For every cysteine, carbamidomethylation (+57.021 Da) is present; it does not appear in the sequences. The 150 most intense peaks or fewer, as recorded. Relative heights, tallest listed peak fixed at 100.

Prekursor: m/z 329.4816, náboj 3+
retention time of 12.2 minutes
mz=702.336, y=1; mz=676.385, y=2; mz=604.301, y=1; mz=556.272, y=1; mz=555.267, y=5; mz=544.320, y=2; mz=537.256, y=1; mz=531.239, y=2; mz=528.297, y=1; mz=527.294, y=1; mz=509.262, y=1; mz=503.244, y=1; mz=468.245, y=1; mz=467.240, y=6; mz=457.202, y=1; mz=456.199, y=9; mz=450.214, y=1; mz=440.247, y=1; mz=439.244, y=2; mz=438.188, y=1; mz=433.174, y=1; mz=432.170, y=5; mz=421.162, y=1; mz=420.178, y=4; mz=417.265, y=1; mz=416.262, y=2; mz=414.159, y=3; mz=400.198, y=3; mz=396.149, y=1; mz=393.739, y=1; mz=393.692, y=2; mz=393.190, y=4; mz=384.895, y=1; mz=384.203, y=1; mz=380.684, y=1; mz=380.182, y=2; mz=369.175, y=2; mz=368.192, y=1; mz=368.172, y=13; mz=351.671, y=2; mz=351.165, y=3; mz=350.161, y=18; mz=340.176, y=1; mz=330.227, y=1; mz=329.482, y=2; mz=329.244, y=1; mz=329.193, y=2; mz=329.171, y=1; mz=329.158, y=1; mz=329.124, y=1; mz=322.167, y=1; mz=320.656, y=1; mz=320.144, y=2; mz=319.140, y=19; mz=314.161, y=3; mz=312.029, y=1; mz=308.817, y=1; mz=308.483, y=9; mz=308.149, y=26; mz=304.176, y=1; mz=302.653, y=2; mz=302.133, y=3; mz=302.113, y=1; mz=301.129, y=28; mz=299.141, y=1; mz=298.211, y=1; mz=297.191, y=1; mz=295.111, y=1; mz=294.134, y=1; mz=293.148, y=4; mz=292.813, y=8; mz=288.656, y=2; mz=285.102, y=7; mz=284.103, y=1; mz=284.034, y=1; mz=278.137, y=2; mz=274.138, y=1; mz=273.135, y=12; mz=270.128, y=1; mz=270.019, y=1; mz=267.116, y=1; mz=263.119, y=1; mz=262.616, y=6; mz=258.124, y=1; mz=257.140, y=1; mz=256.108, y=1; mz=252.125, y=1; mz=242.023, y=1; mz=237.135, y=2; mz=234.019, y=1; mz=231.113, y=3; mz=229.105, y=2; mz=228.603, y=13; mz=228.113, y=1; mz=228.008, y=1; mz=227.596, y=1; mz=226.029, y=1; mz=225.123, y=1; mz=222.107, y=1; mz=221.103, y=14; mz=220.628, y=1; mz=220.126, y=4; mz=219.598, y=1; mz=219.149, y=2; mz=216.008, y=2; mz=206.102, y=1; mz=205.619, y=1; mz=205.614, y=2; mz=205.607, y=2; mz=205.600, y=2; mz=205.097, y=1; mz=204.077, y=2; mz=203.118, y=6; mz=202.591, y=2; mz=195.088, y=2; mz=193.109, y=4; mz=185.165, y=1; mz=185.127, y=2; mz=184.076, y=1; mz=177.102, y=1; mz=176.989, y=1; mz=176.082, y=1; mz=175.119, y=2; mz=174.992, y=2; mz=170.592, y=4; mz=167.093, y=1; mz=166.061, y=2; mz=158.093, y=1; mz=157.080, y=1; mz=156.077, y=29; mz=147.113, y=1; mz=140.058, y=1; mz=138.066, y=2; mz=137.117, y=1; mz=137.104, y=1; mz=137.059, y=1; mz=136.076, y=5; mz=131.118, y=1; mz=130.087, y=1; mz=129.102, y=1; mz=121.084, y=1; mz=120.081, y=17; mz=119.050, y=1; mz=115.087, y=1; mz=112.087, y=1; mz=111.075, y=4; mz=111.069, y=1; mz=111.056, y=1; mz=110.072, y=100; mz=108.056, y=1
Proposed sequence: HM[+15.9949]FVHYH (prob. 98%)
Modified residues: oxidation on M2
Precursor error: +0.1 ppm
Matched intensity: 67%
Order not shown by the fragments: H1-M2
Identified fragments: 156.077 -> y1, 319.140 -> y2, 456.199 -> y3, 228.603 -> y3^2+, 555.267 -> y4, 278.137 -> y4^2+, 702.336 -> y5, 351.671 -> y5^2+, 285.102 -> b2, 432.170 -> b3, 531.239 -> b4, 138.066 -> y1-H2O, 301.129 -> y2-H2O, 438.188 -> y3-H2O, 537.256 -> y4-H2O, 221.103 -> b2-CH4SO, 368.172 -> b3-CH4SO, 414.159 -> b3-H2O, 467.240 -> b4-CH4SO, 604.301 -> b5-CH4SO, 503.244 -> a4, 308.149 -> prec-CH4SO^3+, 329.482 -> prec^3+, 237.135 -> internal-VH, 267.116 -> internal-M[+15.9949]F-CO, 295.111 -> internal-M[+15.9949]F, 384.203 -> internal-FVH, 400.198 -> internal-VHY, 110.072 -> imm H, 120.081 -> imm F, 136.076 -> imm Y, 111.075 -> imm H isotope, 121.084 -> imm F isotope, 157.080 -> y1 isotope, 222.107 -> b2-CH4SO isotope, 229.105 -> y3^2+ isotope, 302.133 -> y2-H2O isotope, 308.483 -> prec-CH4SO^3+ isotope, 308.817 -> prec-CH4SO^3+ 2nd isotope, 320.144 -> y2 isotope, 369.175 -> b3-CH4SO isotope, 433.174 -> b3 isotope, 457.202 -> y3 isotope, 468.245 -> b4-CH4SO isotope, 556.272 -> y4 isotope

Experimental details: The sample derives from Homo sapiens. The sample: strain: HEK293; material: cells; method: SILAC labelling; fraction: 01. Spectra were acquired by HCD fragmentation.